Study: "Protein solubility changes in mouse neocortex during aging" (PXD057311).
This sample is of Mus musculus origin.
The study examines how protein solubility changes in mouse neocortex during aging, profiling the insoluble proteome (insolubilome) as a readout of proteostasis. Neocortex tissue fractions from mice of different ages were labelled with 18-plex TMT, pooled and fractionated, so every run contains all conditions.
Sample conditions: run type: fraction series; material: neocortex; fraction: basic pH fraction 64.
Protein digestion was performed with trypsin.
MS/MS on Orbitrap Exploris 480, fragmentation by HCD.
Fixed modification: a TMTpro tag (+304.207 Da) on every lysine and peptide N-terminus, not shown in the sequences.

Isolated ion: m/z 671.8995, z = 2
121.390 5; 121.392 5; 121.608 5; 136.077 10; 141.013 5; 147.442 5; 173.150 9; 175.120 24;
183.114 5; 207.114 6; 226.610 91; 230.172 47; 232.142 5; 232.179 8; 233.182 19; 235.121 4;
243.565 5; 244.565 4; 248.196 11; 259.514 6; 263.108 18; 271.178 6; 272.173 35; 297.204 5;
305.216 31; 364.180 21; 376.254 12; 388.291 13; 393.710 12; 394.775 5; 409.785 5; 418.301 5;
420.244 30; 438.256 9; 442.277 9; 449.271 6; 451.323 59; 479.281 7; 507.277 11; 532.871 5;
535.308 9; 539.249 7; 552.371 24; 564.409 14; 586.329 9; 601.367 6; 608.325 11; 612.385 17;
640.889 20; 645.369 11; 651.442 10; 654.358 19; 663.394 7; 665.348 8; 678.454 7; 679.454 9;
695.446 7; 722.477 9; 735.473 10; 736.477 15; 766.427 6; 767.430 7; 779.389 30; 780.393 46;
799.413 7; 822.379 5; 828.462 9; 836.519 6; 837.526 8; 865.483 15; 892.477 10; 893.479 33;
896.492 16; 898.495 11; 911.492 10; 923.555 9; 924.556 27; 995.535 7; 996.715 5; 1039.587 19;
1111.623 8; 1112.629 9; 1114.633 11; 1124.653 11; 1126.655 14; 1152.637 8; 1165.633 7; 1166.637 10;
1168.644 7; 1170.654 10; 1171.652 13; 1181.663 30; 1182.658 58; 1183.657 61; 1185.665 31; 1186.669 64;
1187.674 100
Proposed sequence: DSTGNIK
Match probability: 0.90
Modified residues: only the fixed ones; Elemental formula: C45[13C]14H101N11[15N]4O19; Calculated monoisotopic mass: 1341.7749 Da; Bonds covered: 6 of 6; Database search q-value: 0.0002
Peak assignments: 451.32 y1; 564.41 y2; 678.45 y3; 735.47 y4; 836.52 y5; 923.56 y6; 420.24 b1; 507.28 b2; 608.33 b3; 665.35 b4; 779.39 b5; 892.48 b6; 479.28 a2; 305.22 cleaved tag